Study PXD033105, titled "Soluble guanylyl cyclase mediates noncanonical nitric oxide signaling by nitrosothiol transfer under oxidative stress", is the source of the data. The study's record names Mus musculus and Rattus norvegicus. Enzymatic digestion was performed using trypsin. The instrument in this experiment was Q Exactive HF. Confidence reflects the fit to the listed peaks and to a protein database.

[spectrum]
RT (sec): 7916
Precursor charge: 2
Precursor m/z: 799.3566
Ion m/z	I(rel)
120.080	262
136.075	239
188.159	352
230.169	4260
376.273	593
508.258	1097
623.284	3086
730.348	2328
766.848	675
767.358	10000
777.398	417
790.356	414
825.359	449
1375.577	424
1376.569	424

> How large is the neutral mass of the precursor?
1596.699 Da, found by subtracting 1.00728 from the m/z and multiplying the difference by 2.

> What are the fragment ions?
376.27: y1 +K(+229.16) | 508.26: b2 +(+229.16)-YD | 623.28: b3 +D | 825.36: b5 +MA | 767.36: precursor-CH4SO^2+ | 790.36: precursor-H2O^2+ | 136.08: Imm-Y | 230.17: cleaved tag

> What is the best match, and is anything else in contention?
#1 (+229.16)-YDDMATC(+45.99)M(+15.99)K(+229.16) (confidence 0.90)
#2 (+229.16)-YDDM(+15.99)ATC(+45.99)MK(+229.16) (confidence 0.10)
Positional isomers that this scan does not fully resolve.

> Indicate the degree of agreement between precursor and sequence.
Calculated m/z: 799.3604; error: -4.7 ppm.

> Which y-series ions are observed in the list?
y1.

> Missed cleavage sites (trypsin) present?
None.

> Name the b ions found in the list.
b2, b3 and b5.